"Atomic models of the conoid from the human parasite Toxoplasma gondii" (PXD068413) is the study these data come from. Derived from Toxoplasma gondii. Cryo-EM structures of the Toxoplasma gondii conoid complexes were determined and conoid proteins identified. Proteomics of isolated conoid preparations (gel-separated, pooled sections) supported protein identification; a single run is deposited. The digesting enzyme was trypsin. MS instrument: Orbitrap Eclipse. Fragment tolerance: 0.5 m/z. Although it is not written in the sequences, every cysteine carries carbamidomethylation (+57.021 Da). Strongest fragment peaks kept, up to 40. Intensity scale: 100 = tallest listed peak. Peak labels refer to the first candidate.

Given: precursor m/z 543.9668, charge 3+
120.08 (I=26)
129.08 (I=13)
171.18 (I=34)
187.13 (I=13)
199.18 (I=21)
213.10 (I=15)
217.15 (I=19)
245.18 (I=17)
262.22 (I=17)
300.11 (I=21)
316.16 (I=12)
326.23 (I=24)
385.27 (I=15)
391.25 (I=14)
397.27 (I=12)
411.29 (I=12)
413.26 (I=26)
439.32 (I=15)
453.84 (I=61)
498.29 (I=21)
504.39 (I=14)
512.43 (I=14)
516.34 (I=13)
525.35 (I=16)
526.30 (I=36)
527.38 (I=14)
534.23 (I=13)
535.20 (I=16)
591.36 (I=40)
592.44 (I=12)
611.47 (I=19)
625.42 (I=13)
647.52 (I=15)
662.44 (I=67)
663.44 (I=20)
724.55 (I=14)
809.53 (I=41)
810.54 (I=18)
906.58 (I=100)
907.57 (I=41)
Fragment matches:
* 906.58 = y8
* 662.44 = y6
* 453.84 = y8++
* 907.57 = y8 13C
* 809.53 = y7
* 591.36 = y5
* 171.18 = a2
* 120.08 = imm(F)
* 498.29 = b5
* 199.18 = b2
* 663.44 = y6 13C
* 611.47 = b6 or b12-H2O++
* 810.54 = y7 13C
* 262.22 = y2
* 245.18 = y2-NH3
* 391.25 = y3
* 724.55 = b7
* 504.39 = y4
* 592.44 = y5 13C
* 411.29 = b8++
Peptide: VVSPDLLPFASLESR
Posterior probability: 0.99
Bond coverage: 9 of 14; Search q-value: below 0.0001; From protein: Transmembrane protein (TGME49_213310, S8F5U2); Residues: 1460-1474; Taxon: Toxoplasma gondii; Measured neutral mass: 1628.879 Da; Order taken from the database: S3-D5, S14-R15